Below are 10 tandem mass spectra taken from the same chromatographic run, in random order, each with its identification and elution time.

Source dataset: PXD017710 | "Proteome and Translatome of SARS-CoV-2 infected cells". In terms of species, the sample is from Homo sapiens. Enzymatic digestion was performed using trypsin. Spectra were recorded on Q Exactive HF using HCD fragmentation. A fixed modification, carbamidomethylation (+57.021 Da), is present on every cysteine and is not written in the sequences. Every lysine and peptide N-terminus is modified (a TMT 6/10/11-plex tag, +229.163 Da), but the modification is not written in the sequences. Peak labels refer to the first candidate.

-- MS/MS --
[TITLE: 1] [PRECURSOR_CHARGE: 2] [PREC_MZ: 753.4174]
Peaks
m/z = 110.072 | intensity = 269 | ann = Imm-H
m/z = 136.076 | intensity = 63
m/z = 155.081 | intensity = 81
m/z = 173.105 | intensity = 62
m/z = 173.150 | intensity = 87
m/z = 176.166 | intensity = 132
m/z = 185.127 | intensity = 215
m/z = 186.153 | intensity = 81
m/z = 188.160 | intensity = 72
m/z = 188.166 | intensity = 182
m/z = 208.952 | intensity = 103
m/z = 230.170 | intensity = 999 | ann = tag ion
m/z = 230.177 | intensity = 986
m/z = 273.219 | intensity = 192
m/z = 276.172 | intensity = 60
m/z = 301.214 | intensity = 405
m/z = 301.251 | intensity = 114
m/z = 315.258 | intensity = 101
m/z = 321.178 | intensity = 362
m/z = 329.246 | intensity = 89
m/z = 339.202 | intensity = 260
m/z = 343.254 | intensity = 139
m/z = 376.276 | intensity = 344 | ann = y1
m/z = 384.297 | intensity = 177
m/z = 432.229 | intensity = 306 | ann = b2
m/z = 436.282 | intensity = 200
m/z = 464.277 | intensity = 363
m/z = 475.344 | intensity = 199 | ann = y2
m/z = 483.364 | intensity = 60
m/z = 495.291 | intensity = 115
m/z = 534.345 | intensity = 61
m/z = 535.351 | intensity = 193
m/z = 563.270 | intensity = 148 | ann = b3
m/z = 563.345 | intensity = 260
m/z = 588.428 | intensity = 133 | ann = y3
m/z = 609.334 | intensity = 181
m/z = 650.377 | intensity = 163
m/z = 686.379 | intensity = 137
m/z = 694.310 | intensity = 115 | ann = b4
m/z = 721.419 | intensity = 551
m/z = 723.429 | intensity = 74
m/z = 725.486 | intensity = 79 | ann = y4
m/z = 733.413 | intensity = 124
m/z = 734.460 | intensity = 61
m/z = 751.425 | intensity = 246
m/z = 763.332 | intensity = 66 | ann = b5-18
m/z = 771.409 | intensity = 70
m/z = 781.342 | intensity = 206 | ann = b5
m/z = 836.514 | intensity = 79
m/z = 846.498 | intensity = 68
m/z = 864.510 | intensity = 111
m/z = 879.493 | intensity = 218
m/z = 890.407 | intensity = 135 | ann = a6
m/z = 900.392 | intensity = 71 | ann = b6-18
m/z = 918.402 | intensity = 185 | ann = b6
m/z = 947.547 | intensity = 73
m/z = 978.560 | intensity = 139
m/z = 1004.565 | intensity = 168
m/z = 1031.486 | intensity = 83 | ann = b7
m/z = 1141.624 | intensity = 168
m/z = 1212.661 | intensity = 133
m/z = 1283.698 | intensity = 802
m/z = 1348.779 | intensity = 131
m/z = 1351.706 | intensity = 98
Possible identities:
1) SDMMSHLVK, 0.99
Elution time: 59.4 minutes

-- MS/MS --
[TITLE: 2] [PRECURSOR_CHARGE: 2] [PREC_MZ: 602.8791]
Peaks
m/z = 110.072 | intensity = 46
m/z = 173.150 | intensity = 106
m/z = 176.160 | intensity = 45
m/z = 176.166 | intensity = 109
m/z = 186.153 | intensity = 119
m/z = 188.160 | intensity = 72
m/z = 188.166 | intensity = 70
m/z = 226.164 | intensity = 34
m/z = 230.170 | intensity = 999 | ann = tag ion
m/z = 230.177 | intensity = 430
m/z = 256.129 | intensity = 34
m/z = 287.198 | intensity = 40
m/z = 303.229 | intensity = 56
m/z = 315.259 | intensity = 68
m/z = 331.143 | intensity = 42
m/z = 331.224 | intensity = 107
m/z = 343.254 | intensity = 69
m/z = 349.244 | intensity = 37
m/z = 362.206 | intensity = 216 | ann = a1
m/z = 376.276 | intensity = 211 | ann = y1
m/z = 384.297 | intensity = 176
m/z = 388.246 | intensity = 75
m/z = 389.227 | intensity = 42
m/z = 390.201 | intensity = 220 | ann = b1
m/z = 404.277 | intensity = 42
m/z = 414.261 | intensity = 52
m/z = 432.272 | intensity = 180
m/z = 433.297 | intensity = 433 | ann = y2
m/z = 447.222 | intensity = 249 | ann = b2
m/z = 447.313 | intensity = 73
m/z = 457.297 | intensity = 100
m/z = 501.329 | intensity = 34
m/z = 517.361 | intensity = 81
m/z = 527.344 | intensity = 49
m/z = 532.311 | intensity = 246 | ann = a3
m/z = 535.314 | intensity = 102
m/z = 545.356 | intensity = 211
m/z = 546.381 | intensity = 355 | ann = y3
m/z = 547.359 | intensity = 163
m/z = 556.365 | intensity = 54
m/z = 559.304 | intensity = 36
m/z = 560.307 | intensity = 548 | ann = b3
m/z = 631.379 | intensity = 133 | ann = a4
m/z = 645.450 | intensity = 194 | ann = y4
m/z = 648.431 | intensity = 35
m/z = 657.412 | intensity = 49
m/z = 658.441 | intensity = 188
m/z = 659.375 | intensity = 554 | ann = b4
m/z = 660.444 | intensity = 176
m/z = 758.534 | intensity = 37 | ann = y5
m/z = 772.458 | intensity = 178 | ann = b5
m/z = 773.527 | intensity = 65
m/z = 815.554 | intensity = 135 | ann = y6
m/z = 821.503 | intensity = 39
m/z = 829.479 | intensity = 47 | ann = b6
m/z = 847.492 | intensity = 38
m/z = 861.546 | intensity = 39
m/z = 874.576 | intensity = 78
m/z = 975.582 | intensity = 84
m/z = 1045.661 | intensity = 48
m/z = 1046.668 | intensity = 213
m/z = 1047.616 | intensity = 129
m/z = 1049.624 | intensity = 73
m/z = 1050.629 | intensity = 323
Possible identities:
1) CGLVIGK, 0.99
Elution time: 57.8 minutes

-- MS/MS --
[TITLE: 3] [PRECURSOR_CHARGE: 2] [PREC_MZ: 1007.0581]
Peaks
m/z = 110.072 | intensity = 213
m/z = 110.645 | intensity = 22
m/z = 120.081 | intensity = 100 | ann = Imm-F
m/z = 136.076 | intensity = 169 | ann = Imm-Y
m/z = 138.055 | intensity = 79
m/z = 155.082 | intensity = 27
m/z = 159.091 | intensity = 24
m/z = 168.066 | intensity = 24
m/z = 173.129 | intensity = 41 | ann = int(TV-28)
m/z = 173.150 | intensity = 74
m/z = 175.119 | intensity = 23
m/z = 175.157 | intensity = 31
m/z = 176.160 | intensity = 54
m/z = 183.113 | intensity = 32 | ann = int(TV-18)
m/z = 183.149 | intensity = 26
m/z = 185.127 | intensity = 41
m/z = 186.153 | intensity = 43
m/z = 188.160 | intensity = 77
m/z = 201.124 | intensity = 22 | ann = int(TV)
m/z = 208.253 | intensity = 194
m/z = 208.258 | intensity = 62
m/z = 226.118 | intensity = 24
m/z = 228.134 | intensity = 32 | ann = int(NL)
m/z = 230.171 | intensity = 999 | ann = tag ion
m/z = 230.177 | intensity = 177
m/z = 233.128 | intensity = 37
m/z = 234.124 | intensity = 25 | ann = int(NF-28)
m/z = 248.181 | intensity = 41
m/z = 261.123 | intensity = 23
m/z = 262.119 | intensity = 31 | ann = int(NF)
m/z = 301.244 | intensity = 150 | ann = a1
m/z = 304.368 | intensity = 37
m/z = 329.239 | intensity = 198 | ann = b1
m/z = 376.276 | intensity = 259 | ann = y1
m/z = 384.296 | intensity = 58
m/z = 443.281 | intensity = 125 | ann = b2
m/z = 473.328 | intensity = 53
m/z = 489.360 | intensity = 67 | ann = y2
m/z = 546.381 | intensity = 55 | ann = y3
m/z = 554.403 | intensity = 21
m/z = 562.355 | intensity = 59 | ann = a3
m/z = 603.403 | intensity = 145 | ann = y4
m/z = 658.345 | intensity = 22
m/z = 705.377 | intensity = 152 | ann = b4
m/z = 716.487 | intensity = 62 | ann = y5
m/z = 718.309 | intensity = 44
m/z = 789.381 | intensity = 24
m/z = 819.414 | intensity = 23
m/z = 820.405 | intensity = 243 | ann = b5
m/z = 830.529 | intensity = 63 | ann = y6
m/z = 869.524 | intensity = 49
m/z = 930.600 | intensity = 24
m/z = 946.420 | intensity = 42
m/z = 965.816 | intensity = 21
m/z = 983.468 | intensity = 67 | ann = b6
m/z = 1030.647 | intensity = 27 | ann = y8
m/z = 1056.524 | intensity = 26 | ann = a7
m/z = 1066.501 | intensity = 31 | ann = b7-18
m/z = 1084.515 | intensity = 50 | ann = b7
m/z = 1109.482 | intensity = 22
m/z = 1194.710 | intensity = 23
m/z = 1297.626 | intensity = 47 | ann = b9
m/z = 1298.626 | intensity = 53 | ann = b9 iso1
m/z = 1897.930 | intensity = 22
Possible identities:
1) VNFDDYTVNLGGLK, 0.99
Elution time: 117.2 minutes

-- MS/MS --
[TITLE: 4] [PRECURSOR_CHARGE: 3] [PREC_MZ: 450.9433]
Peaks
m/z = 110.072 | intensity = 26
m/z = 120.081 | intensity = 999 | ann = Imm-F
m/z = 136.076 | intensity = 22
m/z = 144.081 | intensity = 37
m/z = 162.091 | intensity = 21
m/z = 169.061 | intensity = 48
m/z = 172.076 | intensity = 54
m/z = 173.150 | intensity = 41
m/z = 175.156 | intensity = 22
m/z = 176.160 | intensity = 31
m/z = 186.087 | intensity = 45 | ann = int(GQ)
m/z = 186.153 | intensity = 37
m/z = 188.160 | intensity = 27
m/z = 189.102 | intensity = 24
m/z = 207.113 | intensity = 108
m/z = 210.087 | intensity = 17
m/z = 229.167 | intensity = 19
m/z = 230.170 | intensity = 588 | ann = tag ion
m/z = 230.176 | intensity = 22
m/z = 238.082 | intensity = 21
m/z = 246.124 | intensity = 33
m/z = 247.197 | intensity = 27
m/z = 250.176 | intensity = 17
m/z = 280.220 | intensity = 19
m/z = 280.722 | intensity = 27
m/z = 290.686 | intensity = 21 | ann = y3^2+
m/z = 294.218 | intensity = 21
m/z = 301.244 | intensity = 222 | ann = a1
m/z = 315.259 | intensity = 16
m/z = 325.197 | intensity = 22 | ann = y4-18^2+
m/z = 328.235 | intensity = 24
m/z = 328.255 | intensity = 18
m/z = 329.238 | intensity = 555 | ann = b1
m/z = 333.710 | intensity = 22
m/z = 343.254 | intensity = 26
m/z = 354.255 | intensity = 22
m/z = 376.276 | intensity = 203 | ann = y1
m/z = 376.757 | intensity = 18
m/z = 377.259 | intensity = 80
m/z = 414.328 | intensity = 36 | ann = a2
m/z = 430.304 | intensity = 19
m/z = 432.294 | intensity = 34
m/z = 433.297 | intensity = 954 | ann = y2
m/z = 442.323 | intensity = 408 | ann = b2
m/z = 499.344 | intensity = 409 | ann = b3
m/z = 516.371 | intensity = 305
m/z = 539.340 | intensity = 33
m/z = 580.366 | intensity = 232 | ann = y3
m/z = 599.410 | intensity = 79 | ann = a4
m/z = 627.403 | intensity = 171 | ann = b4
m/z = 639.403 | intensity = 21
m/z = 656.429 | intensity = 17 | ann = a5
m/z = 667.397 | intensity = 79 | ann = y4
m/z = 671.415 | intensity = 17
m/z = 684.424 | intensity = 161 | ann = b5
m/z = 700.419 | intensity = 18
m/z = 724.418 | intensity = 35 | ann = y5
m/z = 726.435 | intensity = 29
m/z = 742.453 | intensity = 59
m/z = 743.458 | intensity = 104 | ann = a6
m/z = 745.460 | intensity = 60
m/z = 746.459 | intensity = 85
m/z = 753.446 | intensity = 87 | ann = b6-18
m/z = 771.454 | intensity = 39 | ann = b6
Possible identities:
1) VLGQGSFGK, 0.99
Elution time: 62.6 minutes

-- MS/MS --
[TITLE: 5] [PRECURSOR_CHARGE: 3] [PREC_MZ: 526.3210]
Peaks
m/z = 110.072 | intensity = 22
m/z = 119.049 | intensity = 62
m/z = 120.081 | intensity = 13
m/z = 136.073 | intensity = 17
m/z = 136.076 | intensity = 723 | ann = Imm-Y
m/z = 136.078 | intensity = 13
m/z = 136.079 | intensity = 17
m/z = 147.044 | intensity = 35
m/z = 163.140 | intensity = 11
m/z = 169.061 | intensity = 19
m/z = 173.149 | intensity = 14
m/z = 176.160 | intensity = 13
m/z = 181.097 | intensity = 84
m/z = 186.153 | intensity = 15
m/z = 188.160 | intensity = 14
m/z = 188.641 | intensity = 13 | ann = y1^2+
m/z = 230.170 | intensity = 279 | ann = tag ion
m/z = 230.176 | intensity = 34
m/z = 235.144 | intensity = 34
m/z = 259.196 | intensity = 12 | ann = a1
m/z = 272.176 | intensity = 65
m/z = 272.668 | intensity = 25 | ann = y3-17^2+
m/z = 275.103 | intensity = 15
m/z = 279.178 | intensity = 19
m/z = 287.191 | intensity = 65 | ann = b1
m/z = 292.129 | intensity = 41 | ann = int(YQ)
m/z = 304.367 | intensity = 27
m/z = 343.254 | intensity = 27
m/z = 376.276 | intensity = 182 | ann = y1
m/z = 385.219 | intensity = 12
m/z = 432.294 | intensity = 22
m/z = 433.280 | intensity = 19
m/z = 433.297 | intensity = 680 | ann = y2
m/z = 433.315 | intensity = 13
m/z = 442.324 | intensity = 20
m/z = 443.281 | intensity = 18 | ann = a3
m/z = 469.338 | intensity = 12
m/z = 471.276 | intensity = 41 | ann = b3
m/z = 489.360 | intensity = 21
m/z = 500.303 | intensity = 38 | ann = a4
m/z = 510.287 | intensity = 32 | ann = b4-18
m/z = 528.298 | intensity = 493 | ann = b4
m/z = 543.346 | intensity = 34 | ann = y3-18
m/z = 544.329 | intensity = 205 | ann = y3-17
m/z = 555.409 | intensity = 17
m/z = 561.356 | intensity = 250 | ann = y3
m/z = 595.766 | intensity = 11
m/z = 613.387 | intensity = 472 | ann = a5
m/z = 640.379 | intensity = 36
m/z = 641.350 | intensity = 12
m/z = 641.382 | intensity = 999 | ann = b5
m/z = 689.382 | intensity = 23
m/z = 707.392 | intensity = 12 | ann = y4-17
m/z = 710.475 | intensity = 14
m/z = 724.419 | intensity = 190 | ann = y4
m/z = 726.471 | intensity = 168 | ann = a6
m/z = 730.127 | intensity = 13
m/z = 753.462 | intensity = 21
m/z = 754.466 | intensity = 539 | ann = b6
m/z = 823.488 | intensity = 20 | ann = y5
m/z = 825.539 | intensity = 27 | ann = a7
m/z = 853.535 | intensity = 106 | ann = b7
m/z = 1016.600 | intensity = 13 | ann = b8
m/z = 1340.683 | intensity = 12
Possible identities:
1) GPSGLLVYQGK, 0.99
Elution time: 75.2 minutes

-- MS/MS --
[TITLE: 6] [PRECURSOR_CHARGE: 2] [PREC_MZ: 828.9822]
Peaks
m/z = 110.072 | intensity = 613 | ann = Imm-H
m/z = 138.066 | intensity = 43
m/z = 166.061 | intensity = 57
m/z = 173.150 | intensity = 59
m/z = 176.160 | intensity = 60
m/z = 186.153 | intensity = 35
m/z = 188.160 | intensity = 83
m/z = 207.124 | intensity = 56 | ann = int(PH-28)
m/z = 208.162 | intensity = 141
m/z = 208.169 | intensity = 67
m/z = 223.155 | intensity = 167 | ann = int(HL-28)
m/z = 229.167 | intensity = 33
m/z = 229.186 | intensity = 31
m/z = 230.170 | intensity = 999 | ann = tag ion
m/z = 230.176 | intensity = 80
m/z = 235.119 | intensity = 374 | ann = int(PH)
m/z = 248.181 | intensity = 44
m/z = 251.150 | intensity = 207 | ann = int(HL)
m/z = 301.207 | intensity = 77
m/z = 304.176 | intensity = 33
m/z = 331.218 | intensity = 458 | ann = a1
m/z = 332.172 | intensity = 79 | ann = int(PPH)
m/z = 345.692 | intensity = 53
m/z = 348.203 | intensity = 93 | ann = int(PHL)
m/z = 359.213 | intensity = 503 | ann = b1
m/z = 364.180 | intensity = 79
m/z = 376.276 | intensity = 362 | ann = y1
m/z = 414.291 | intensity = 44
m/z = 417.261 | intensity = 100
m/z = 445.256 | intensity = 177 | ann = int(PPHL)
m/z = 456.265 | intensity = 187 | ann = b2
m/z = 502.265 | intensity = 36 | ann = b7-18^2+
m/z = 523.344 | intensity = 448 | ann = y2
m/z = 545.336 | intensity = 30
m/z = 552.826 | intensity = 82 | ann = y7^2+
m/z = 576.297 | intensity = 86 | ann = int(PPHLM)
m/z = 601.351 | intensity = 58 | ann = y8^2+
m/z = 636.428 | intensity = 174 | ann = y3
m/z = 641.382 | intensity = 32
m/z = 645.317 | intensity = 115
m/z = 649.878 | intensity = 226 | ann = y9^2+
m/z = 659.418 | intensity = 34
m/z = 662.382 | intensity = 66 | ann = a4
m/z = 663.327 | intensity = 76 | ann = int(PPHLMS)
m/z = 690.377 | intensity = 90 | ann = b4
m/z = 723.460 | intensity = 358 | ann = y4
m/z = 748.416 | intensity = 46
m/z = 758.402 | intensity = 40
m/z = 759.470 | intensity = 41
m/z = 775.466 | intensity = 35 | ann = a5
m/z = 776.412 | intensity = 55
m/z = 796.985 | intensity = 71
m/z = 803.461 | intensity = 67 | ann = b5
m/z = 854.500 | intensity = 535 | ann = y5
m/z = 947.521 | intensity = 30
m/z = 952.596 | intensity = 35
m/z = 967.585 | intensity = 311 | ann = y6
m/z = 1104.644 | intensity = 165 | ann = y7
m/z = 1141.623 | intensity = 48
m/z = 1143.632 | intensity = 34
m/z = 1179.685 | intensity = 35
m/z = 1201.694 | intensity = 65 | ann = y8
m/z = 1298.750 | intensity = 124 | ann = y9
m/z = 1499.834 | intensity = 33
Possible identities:
1) EPPHLMSIFK, 0.99
Elution time: 88.3 minutes

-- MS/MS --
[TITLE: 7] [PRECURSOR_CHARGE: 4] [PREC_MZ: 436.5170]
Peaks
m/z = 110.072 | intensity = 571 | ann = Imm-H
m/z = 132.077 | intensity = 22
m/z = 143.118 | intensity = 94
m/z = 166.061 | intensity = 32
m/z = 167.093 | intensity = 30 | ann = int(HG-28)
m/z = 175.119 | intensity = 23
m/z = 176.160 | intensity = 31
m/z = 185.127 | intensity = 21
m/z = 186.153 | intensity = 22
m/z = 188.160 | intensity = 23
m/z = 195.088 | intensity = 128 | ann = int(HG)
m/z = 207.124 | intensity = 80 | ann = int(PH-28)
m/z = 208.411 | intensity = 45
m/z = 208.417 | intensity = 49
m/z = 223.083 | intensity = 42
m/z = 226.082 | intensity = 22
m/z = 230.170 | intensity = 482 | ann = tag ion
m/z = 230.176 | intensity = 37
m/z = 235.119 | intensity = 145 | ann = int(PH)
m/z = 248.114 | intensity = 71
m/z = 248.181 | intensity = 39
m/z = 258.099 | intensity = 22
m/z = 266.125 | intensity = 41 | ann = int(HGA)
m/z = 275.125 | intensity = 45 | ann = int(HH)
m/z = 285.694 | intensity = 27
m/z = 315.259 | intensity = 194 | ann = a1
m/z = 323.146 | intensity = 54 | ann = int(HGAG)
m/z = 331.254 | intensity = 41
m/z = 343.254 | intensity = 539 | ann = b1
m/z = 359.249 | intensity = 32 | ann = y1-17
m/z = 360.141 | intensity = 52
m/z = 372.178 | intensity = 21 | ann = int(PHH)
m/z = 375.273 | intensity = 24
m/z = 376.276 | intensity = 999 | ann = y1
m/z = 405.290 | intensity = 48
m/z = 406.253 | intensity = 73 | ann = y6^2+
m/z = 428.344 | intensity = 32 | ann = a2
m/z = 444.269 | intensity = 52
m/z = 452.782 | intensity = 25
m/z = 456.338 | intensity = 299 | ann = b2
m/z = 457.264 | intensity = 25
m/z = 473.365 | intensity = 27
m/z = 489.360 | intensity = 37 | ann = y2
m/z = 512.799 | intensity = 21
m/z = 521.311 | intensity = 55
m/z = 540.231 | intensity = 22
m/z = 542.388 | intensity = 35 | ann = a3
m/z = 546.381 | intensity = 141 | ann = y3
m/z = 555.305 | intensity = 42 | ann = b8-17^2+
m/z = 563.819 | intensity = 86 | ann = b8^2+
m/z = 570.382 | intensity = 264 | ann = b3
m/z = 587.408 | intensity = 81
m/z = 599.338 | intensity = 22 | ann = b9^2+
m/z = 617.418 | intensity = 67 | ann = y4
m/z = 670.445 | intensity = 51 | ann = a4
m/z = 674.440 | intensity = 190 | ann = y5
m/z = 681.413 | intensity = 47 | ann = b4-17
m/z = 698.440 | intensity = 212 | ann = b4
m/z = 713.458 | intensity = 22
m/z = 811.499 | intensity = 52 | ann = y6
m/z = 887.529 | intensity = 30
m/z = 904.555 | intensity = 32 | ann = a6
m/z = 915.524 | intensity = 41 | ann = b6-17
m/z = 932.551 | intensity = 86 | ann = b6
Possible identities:
1) LLNQPHHGAGIK, 0.99
Elution time: 30.6 minutes

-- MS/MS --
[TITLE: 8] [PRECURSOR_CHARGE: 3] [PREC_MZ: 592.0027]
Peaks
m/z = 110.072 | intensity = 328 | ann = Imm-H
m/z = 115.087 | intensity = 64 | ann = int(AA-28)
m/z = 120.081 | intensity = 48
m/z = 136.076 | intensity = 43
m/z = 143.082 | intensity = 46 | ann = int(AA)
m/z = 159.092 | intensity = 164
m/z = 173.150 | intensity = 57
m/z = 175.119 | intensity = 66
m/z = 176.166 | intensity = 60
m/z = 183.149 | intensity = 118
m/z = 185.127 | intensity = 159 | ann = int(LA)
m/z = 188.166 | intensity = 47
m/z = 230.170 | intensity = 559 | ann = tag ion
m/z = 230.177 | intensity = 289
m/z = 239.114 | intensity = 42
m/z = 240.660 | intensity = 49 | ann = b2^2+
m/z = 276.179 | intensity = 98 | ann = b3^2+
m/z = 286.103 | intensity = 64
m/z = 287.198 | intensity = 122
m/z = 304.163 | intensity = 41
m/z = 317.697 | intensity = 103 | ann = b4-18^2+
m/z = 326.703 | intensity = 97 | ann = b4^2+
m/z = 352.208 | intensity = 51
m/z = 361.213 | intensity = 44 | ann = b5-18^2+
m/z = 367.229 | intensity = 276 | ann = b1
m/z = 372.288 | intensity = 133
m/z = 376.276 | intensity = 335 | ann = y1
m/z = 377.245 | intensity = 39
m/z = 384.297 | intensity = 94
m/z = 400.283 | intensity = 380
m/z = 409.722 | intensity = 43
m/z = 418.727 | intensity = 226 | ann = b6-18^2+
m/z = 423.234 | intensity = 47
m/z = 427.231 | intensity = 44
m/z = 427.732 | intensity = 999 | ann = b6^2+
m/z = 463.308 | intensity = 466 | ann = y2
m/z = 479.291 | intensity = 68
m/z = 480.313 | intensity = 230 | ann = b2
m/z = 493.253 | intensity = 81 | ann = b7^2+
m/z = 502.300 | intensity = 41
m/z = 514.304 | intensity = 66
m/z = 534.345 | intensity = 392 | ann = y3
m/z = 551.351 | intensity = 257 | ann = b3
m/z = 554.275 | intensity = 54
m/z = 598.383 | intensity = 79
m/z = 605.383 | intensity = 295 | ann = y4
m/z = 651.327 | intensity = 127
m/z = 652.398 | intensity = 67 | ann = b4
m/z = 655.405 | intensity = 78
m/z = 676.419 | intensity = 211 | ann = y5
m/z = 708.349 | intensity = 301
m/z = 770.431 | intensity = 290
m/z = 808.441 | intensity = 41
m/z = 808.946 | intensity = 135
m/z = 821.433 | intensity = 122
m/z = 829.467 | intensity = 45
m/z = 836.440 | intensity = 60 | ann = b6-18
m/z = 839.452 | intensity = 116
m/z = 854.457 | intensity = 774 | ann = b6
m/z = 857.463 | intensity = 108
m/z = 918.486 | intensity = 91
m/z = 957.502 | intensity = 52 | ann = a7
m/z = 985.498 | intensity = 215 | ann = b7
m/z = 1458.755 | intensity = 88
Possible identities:
1) HLATSDMLAAASK, 0.99
Elution time: 60.7 minutes

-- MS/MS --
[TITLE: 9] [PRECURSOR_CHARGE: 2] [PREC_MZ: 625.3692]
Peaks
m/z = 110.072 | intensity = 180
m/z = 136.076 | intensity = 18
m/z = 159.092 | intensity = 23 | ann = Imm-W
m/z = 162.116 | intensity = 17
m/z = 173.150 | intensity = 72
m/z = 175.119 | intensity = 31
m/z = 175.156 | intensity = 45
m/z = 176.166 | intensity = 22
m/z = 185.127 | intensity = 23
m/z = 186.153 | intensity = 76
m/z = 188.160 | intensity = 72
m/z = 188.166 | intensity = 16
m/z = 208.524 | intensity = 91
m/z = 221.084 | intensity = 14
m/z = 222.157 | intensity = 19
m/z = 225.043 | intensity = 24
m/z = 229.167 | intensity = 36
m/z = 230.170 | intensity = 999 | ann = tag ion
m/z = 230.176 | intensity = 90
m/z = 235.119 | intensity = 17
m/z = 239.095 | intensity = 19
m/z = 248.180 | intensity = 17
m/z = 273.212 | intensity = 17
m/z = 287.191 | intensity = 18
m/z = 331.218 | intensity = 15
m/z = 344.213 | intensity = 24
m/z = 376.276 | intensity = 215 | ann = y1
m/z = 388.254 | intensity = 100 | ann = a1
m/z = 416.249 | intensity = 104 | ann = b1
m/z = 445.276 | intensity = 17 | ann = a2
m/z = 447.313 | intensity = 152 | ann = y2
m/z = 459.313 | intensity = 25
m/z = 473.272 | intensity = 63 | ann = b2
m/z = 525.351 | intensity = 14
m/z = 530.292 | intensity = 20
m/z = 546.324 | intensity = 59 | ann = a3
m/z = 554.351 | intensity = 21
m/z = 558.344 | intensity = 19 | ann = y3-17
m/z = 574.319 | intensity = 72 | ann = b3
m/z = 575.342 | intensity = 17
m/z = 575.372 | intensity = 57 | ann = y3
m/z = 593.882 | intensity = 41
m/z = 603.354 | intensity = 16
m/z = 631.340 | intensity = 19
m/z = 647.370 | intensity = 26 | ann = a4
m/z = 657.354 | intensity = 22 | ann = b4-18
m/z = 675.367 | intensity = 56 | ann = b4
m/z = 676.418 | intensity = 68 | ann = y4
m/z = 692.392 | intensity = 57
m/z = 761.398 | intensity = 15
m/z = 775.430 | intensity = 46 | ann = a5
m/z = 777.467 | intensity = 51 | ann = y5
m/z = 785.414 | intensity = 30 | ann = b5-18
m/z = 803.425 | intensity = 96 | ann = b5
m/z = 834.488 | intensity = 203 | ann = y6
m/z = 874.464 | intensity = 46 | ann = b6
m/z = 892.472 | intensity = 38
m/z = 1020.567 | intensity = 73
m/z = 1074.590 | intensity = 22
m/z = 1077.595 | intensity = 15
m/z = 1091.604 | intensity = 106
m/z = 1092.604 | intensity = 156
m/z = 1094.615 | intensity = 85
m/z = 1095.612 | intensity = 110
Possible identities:
1) WGTTQAK, 0.99
Elution time: 34.9 minutes

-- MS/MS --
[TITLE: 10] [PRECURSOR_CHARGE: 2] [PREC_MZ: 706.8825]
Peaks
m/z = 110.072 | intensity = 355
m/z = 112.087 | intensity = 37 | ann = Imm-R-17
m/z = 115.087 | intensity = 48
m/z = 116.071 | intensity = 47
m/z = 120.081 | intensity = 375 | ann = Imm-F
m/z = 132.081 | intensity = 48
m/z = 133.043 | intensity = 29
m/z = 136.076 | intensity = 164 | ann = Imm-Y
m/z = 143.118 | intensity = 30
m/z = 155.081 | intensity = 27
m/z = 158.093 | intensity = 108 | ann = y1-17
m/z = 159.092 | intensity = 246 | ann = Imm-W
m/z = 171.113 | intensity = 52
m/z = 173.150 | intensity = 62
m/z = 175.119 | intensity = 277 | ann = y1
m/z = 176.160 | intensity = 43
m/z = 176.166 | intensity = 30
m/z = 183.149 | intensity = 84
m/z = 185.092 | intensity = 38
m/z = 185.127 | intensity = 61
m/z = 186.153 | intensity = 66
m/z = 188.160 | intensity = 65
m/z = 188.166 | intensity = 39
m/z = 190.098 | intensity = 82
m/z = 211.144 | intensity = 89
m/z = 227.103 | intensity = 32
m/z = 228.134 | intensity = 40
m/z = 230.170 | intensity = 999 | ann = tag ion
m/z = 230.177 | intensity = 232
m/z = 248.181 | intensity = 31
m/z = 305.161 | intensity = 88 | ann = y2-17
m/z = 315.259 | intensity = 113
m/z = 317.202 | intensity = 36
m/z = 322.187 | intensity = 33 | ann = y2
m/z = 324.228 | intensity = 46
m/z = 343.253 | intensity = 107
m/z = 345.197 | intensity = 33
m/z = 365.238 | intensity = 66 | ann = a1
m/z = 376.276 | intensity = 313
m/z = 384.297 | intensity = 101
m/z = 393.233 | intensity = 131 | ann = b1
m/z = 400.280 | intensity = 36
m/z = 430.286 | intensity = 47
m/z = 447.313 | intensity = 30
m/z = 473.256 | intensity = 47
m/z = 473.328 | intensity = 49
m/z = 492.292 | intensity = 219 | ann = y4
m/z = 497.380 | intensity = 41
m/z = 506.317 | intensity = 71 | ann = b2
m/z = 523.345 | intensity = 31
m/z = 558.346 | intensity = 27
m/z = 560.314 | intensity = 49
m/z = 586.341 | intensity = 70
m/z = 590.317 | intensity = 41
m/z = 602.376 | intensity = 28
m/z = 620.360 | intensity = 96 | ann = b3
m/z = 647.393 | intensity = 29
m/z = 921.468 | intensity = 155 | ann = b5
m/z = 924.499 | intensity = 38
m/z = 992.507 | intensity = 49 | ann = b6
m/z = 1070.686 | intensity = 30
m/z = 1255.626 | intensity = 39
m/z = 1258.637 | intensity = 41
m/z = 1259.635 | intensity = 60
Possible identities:
1) YLNWDAVFR, 0.99
Elution time: 114.8 minutes